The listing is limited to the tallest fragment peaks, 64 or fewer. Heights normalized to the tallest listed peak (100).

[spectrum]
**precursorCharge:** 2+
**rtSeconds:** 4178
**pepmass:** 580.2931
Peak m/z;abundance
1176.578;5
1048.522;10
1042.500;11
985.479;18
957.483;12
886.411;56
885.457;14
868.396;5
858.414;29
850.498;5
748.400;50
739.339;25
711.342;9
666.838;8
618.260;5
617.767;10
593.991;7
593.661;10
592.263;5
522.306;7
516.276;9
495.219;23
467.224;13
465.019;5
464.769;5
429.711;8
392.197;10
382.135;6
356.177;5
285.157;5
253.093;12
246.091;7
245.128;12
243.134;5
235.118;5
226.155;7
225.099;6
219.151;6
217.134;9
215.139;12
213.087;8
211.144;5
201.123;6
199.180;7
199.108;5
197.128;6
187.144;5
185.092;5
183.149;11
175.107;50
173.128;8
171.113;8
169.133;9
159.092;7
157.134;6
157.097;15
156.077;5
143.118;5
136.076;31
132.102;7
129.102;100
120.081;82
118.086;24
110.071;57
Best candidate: LEDHPFFVGV (prob. 0.99)
Theoretical neutral mass: 1158.5710 Da; Bonds covered: 6 of 9; Source protein: CTP synthase 1 (CTPS1, P17812); Position in protein: 514-523; Organism: Homo sapiens
Ion assignments:
- 120.081: immonium F
- 110.071: immonium H
- 886.411: b7
- 175.107: y2
- 858.414: a7
- 739.339: b6
- 118.086: y1
- 495.219: b4
- 985.479: b8
- 157.097: y2-H2O
- 467.224: a4
- 215.139: a2
- 957.483: a8
- 1042.500: b9
- 392.197: PFF internal
- 711.342: a6
- 382.135: EDH internal
- 243.134: b2
- 868.396: b7-H2O

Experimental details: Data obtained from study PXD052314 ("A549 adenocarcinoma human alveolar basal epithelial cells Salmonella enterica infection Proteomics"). Species in the dataset: Escherichia coli and Homo sapiens. The sample: strain: A549; material: cells. The workflow contained no protease digestion step. MS instrument: Orbitrap Exploris 480 | fragmentation: HCD.